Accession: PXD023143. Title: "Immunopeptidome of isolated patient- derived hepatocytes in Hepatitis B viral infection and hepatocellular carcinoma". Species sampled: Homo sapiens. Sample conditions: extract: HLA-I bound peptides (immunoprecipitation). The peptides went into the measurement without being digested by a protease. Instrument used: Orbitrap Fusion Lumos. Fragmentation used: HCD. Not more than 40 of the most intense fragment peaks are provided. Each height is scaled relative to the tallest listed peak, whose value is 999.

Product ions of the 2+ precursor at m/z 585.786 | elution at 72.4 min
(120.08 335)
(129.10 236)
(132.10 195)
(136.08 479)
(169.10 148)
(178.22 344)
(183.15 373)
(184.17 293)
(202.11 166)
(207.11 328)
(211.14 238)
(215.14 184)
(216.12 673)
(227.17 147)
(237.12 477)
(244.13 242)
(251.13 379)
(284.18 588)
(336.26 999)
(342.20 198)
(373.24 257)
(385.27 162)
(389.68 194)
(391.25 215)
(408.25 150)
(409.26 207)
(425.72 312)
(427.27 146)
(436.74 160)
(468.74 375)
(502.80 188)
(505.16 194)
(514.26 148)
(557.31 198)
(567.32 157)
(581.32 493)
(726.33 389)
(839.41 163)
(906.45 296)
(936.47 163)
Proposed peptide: AYPILYM(+15.99)HF
Confidence in the match: 90%
Alternatives: n/a
Molecular formula: C58H79N11O13S
Matched intensity: 21%
Backbone bonds with an ion: 3 of 8
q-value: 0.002
Protein: E3 SUMO-protein ligase KIAA1586 (KIAA1586, Q9HCI6)
Organism: Homo sapiens
Neutral mass: 1169.557 Da
Residues the ladder does not order: A1-Y2, L5-F9
Labelled peaks:
(120.08 335) "Imm-F"
(129.10 236) "unknown"
(132.10 195) "unknown"
(136.08 479) "Imm-Y"
(169.10 148) "unknown"
(178.22 344) "unknown"
(183.15 373) "unknown"
(184.17 293) "unknown"
(202.11 166) "unknown"
(207.11 328) "a2"
(211.14 238) "unknown"
(215.14 184) "unknown"
(216.12 673) "unknown"
(227.17 147) "unknown"
(237.12 477) "unknown"
(244.13 242) "unknown"
(251.13 379) "unknown"
(284.18 588) "unknown"
(336.26 999) "unknown"
(342.20 198) "unknown"
(373.24 257) "unknown"
(385.27 162) "unknown"
(389.68 194) "unknown"
(391.25 215) "unknown"
(408.25 150) "unknown"
(409.26 207) "unknown"
(425.72 312) "unknown"
(427.27 146) "unknown"
(436.74 160) "y7-CH4SO++"
(468.74 375) "y7++"
(502.80 188) "unknown"
(505.16 194) "unknown"
(514.26 148) "unknown"
(557.31 198) "unknown"
(567.32 157) "unknown"
(581.32 493) "unknown"
(726.33 389) "y5"
(839.41 163) "y6"
(906.45 296) "unknown"
(936.47 163) "y7"